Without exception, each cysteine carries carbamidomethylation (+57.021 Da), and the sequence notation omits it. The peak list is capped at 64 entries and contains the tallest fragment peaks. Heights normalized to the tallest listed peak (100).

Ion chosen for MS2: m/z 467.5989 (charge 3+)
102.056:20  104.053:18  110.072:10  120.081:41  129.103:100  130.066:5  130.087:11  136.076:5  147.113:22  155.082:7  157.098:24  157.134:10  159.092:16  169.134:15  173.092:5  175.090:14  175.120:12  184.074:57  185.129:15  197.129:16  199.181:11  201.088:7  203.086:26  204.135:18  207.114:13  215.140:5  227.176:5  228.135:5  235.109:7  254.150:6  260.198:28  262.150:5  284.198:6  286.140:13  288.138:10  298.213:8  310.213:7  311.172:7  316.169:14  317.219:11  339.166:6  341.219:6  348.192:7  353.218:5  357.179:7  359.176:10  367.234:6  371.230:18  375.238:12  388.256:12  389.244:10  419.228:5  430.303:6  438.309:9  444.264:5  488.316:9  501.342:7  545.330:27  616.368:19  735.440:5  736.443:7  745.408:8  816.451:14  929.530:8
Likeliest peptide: GVMALLAEAGVELK (prob. 99%)
Mods: none
Monoisotopic mass: 1399.7745 Da
Error: +0.3 ppm
Intensity explained: 47%
Bond coverage: 12 of 13
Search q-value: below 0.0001
From protein: C-1-tetrahydrofolate synthase, cytoplasmic (NCU03877, V5IKQ3)
Species: Neurospora crassa
Order not shown by the fragments: G1-V2
Ion assignments:
| m/z | ion |
|---|---|
| 102.056 | E immonium |
| 104.053 | M immonium |
| 129.103 | a2+ |
| 130.087 | y1-NH3+ |
| 147.113 | y1+ |
| 157.098 | b2+ |
| 228.135 | internal AGV |
| 260.198 | y2+ |
| 286.140 | internal GVE |
| 288.138 | b3+ |
| 298.213 | internal ALL |
| 316.169 | internal MAL |
| 357.179 | internal EAGV |
| 359.176 | b4+ |
| 371.230 | y3-H2O+ |
| 389.244 | y3+ |
| 488.316 | y4+ |
| 545.330 | y5+ |
| 616.368 | y6+ |
| 745.408 | y7+ |
| 816.451 | y8+ |
| 929.530 | y9+ |

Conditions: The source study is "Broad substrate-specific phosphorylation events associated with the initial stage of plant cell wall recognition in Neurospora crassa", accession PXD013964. Origin (species): Neurospora crassa. Conditions of this sample: strain: FGSC 2489; genotype: wild type; medium: Vogel's salts, pre-grown on 2% sucrose; treatment: D-xylose; dose: 2 mM; time: 2 minute. Proteins were digested with trypsin. Spectra were acquired on Q Exactive.